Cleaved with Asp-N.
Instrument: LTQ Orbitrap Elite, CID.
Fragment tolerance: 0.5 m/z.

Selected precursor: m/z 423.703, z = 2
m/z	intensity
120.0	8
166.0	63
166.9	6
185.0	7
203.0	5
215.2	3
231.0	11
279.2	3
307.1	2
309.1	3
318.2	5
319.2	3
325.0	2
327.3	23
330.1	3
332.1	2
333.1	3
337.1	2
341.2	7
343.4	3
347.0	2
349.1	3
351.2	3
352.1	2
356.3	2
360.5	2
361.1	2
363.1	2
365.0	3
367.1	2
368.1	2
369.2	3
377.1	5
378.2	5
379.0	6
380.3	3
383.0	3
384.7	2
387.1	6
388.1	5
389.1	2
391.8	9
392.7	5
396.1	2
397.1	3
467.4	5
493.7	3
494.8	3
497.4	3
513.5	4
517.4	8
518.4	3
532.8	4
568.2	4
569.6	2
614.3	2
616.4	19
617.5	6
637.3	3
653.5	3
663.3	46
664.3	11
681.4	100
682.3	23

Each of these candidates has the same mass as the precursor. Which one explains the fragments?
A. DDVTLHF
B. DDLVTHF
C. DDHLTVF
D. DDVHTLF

Candidate D. Ion matches (b and y): 8 for A, 6 for B, 7 for C and 12 for D.

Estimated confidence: 99%
Annotated peaks:
| m/z | ion |
|---|---|
| 166.0 | y1 |
| 203.0 | a2 |
| 231.0 | b2 |
| 279.2 | y2 |
| 330.1 | b3 |
| 380.3 | y3 |
| 517.4 | y4 |
| 518.4 | y4+i |
| 568.2 | b5 |
| 616.4 | y5 |
| 617.5 | y5+i |
| 663.3 | b6-H2O |
| 664.3 | b6-H2O+i |
| 681.4 | b6 |
| 682.3 | b6+i |